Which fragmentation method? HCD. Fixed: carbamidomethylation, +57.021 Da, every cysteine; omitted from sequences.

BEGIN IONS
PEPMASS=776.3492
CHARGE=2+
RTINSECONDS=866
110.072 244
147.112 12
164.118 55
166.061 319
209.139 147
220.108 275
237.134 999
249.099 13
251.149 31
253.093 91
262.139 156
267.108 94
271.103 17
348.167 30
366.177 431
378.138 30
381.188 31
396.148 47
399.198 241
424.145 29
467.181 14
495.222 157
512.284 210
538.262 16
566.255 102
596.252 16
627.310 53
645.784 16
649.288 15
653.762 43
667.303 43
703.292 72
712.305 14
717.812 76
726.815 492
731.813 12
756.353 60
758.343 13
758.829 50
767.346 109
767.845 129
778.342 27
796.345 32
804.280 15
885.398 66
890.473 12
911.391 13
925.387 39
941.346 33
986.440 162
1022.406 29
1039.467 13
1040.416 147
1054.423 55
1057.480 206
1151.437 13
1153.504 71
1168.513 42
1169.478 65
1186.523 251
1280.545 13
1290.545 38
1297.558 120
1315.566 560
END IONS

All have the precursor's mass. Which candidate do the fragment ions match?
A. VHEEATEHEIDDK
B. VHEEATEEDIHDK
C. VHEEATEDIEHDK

Candidate B. Per candidate, the matched b and y ions number 18 for A, 24 for B and 21 for C.

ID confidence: 99%
Interpreted peaks: {"y1": 147.112, "y2": 262.139, "y3": 399.198, "y4": 512.284, "y5": 627.310, "y6": 756.353, "y7": 885.398, "y8": 986.440, "y9": 1057.480, "y10": 1186.523, "y11": 1315.566, "y12++": 726.815, "b2": 237.134, "b3": 366.177, "b4": 495.222, "b5": 566.255, "b6": 667.303, "b7": 796.345, "b8": 925.387, "b9": 1040.416, "b10": 1153.504, "b11": 1290.545, "b11++": 645.784, "b12++": 703.292, "y3-H2O": 381.188, "y9-H2O": 1039.467, "y10-H2O": 1168.513, "y11-H2O": 1297.558, "y12-H2O++": 717.812, "b3-H2O": 348.167, "b6-H2O": 649.288, "b7-H2O": 778.342, "b9-H2O": 1022.406, "a2": 209.139, "a5": 538.262, "precursor-H2O++": 767.346, "precursor-NH3++": 767.845, "HE-H2O internal": 249.099, "IH internal": 251.149, "HD internal": 253.093, "HE internal": 267.108, "HEE-H2O internal": 378.138, "HEE internal": 396.148, "imm. H": 110.072}